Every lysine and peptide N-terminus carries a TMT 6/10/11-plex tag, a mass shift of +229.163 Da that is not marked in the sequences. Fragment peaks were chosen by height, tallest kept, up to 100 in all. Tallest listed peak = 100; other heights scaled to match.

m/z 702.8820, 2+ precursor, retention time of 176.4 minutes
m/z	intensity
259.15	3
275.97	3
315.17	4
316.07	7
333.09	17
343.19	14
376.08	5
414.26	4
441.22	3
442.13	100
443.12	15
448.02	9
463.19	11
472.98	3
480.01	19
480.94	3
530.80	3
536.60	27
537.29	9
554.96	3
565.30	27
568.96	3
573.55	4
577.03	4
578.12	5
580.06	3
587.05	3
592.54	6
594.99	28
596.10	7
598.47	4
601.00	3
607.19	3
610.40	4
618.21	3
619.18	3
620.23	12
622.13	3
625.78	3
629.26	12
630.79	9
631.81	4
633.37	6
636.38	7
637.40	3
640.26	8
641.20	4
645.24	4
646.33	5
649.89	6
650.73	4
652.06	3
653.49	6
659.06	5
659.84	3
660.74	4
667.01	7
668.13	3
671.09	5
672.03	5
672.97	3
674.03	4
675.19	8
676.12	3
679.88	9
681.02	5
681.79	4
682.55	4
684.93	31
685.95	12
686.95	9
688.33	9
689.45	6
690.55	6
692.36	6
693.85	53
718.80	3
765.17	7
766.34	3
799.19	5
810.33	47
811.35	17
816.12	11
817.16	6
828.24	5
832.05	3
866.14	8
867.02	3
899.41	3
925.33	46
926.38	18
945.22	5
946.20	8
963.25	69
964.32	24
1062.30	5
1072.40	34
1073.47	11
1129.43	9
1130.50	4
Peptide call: LVPTGLDFGQE
Confidence in the match: high
Modified residues: only the fixed ones; Share of listed intensity explained: 58%; Backbone bonds with an ion: 8 of 10; Species: Homo sapiens; Cleavage: one end was not made by the enzyme
Marked peaks: 275.97 y2, 315.17 a1, 333.09 y3, 343.19 b1, 442.13 b2, 443.12 b2 M+1, 480.01 y4, 480.94 y4 M+1, 577.03 y5-H2O, 594.99 y5, 596.10 y5 M+1, 640.26 b4, 641.20 b4 M+1, 693.85 parent-H2O(2+), 765.17 y7, 766.34 y7 M+1, 810.33 b6, 811.35 b6 M+1, 866.14 y8, 867.02 y8 M+1, 925.33 b7, 926.38 b7 M+1, 945.22 y9-H2O, 946.20 y9-NH3, 963.25 y9, 964.32 y9 M+1, 1062.30 y10, 1072.40 b8, 1073.47 b8 M+1, 1129.43 b9, 1130.50 b9 M+1

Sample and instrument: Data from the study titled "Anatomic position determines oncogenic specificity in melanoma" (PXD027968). Taxon: Homo sapiens. Conditions of this sample: strain: WM3918; material: melanoma cells; genotype: CRKL overexpression; extract: anti-V5 immunoprecipitation; multiplexed groups: V5-tagged CRKL bait (6 replicates) and untagged CRKL control (5 replicates). Digest: trypsin. Instrument and fragmentation method: Orbitrap Fusion Lumos, CID. Fragment masses are of low resolution, good to about 0.5 m/z.